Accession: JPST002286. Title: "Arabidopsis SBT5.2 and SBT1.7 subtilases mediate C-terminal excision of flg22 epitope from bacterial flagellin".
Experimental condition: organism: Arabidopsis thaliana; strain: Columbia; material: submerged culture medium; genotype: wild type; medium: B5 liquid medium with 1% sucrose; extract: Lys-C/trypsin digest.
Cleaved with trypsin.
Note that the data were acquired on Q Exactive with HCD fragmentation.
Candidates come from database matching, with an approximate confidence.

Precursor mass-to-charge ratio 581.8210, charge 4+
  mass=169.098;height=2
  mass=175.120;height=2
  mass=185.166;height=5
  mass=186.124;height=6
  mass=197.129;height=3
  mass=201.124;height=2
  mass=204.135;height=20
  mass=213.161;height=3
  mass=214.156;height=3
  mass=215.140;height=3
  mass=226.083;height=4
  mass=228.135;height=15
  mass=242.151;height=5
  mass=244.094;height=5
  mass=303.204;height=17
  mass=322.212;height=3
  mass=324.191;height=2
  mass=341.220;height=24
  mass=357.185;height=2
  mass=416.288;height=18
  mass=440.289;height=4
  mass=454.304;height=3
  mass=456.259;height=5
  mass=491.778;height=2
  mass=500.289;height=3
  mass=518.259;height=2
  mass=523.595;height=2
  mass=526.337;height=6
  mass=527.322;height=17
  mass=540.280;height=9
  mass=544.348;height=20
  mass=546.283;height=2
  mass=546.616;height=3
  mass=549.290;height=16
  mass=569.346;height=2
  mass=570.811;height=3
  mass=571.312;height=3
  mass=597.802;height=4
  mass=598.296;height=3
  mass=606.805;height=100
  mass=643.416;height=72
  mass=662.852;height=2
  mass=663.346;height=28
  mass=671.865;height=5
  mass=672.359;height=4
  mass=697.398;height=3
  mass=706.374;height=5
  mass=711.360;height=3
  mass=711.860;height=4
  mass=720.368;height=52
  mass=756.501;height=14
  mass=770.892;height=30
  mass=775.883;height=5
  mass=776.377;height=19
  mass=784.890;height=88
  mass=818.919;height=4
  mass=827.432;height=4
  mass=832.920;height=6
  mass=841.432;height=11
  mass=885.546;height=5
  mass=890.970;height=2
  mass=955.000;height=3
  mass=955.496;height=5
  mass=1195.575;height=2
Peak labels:
y2: 204.135
y3: 303.204
y4: 416.288
y5: 544.348
y6: 643.416
y6^2+: 322.212
y7: 756.501
y8: 885.546
y12^2+: 671.865
b4: 456.259
b5: 569.346
b6: 697.398
b8^2+: 491.778
b9^2+: 549.290
b10^2+: 606.805
b11^2+: 663.346
b12^2+: 720.368
b13^2+: 784.890
b13^3+: 523.595
b14^2+: 841.432
b15^2+: 890.970
b16^2+: 955.000
y2-H2O: 186.124
y5-NH3: 527.322
b9-H2O^2+: 540.280
b10-NH3: 1195.575
b10-H2O^2+: 597.802
b10-NH3^2+: 598.296
b12-H2O^2+: 711.360
b12-NH3^2+: 711.860
b13-H2O^2+: 775.883
b13-NH3^2+: 776.377
b14-NH3^2+: 832.920
internal-VL-CO: 185.166
internal-VL: 213.161
internal-LQ-CO: 214.156
internal-NE-H2O: 226.083
internal-LN: 228.135
internal-LQ: 242.151
internal-NE: 244.094
internal-VLQ: 341.220
internal-VQLV: 440.289
internal-IVQL: 454.304
b16^2+ 13C: 955.496
Proposed peptides: {"AREVLQREDDLNEIVQLVGK": "99%"}
PTMs: none | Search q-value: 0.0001 | Precursor neutral mass: 2323.255 Da